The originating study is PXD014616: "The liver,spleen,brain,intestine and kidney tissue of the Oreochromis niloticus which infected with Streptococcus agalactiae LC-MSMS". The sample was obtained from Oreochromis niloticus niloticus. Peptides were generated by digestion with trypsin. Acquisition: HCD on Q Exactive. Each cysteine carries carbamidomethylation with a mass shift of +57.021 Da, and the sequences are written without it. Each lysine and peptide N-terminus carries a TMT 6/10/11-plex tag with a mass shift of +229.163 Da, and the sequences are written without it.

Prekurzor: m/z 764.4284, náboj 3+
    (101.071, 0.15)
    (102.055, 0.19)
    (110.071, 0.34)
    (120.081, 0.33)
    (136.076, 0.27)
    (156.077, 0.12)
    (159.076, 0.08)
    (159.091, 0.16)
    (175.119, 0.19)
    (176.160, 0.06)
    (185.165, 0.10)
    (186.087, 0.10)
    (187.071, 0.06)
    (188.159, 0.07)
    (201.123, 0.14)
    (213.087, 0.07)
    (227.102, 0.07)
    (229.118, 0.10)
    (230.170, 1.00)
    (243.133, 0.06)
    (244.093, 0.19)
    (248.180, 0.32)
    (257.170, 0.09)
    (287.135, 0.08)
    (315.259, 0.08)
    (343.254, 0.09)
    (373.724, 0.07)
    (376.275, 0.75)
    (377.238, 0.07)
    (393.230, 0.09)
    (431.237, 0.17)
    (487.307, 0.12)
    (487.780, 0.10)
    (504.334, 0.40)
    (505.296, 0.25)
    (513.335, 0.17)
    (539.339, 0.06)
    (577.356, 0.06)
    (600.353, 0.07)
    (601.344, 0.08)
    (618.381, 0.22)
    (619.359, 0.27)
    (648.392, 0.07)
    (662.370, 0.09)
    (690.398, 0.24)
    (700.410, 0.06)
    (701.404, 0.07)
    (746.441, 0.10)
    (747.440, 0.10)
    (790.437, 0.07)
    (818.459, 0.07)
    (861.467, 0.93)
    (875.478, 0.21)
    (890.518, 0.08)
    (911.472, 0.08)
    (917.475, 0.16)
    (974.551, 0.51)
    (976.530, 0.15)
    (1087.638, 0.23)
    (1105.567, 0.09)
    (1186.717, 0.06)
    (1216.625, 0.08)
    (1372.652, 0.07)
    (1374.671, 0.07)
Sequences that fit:
  FQIQDIIVETGQADQK, 0.99
Modifications: only the fixed ones | Elemental formula: C96[13C]8H169N23[15N]2O32 | Calculated monoisotopic mass: 2290.2575 Da | Precursor mass error: +2.6 ppm | Intensity explained: 63% | Cleavages seen: 15 of 15 | Neutral mass: 2290.263 Da | Residues the ladder does not order: none
Peak identities: 101.071 Q immonium; 102.055 E immonium; 120.081 F immonium; 159.076 internal TG; 186.087 internal GQ; 187.071 internal AD; 201.123 internal DI-CO; 229.118 internal DI; 230.170 tag ion; 244.093 internal QD; 287.135 internal TGQ; 376.275 y1; 377.238 b1; 487.307 y2-NH3; 504.334 y2; 505.296 b2; 618.381 b3; 619.359 y3; 690.398 y4; 746.441 b4; 818.459 y5; 861.467 b5; 875.478 y6; 974.551 b6; 976.530 y7; 1087.638 b7; 1105.567 y8